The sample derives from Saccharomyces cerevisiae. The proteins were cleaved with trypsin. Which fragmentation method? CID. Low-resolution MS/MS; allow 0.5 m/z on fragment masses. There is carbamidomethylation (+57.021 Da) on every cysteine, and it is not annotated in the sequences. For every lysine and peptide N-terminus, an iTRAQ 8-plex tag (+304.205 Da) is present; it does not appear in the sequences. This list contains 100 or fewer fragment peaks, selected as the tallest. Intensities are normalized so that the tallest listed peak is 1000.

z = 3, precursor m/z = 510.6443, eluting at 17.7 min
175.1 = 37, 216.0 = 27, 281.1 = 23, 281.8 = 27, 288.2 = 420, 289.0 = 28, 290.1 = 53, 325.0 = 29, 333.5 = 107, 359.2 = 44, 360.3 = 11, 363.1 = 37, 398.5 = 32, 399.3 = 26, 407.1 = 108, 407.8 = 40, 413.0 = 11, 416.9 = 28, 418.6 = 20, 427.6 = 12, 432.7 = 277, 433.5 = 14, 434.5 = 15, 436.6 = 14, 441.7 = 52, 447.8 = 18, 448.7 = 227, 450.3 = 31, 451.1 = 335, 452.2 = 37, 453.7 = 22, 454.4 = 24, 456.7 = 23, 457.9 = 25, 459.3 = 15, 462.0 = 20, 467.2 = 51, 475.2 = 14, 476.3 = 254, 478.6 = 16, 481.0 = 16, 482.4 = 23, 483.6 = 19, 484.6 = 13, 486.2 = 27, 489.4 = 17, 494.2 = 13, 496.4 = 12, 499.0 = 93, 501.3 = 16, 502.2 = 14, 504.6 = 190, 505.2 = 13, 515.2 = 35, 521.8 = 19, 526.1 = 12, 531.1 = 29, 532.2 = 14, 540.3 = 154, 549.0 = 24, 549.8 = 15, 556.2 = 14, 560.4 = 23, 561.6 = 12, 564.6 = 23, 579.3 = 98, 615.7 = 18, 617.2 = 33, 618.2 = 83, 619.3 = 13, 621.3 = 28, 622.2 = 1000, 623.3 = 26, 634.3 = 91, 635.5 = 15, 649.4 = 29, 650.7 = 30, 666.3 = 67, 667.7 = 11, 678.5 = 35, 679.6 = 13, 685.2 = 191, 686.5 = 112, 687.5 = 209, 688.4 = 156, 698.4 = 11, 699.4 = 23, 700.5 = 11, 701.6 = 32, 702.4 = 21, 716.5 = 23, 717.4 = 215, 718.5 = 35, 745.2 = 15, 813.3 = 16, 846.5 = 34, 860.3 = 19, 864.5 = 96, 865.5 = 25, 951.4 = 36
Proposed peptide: EAIVFSQK 0.99
Modifications: only the fixed ones
Formula: C56[13C]14H116N16[15N]2O19
Monoisotopic mass: 1528.9075 Da
Precursor mass error: +2.4 ppm
Share of listed intensity explained: 31%
Cleavages seen: 6 of 7
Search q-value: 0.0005
From protein: Class E vacuolar protein-sorting machinery protein HSE1 (HSE1, P38753)
Protein positions: 289-296
Precursor neutral mass: 1528.911 Da
Order taken from the database: A2-I3
Peaks accounted for:
451.1	y1
579.3	y2
290.1	y2 2+
666.3	y3
333.5	y3 2+
407.1	y4 2+
456.7	y5 2+
549.0	y7 2+
618.2	b3
717.4	b4
359.2	b4 2+
864.5	b5
432.7	b5 2+
951.4	b6
476.3	b6 2+
649.4	y3-NH3
452.2	y1 isotope
619.3	b3 isotope
718.5	b4 isotope
865.5	b5 isotope